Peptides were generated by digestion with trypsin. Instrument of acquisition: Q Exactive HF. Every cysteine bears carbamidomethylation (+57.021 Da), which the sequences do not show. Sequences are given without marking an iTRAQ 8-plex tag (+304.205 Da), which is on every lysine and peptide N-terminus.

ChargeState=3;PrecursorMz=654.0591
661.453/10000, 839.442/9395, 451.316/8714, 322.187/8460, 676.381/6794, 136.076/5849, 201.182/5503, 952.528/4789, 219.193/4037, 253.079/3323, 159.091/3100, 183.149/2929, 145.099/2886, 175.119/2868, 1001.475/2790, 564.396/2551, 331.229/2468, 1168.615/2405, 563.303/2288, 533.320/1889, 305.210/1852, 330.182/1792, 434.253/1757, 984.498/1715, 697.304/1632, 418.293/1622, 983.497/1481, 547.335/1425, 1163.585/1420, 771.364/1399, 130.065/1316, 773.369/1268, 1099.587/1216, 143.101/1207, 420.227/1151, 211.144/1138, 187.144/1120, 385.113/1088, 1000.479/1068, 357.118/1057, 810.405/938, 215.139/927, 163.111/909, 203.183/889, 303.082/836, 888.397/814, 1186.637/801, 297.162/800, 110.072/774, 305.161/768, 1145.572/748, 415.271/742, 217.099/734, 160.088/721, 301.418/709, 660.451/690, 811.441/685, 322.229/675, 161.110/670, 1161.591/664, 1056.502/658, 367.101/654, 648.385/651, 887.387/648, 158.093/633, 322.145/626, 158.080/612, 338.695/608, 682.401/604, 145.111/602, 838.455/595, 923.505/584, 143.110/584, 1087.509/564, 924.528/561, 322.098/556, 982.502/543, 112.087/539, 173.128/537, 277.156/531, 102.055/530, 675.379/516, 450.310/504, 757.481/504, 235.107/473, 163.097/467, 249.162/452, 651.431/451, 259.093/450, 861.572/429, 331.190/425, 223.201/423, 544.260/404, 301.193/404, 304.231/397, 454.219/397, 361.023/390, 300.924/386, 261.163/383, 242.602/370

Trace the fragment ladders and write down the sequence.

Neutral mass 1959.155 Da (precursor m/z 654.0591, 3+).

y series (read from the C-terminus; start 19.018, water plus a proton):
y1 451.316: +432.298 = K(+304.21)
y2 564.396: +113.080 = L/I
y3 661.453: +97.057 = P
y5 861.572: +200.119 = possibly L/I + S, or T + V (order not shown)
Spacing between the final y ion and MH+: 1098.59 = a gap, not read here

From the N-terminus, the b series, with one proton (1.007) as its origin:
b1 434.253: +433.246 = E with the terminal +304.21
b2 563.303: +129.050 = E
b3 676.381: +113.078 = L/I
b4 839.442: +163.061 = Y
b5 952.528: +113.086 = L/I
b6 1099.587: +147.059 = F
b7 1186.637: +87.050 = S

The complement of y 661.453 lies 113.08 from b 1186.637: L/I

The peptide comes out as EEIYLFSLPIK, calculated mass 1959.154 Da. The steps do not tell L from I, so the letters chosen there are not shown by the ladders.

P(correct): 99%
Labelled peaks: [(451.32, "y1"), (564.40, "y2"), (661.45, "y3"), (331.23, "y3(2+)"), (861.57, "y5"), (434.25, "b1"), (563.30, "b2"), (676.38, "b3"), (839.44, "b4"), (952.53, "b5"), (1099.59, "b6"), (1186.64, "b7"), (1168.62, "b7-18"), (924.53, "a5"), (648.39, "p-17(3+)"), (102.06, "Imm-E"), (136.08, "Imm-Y"), (305.21, "whole tag")]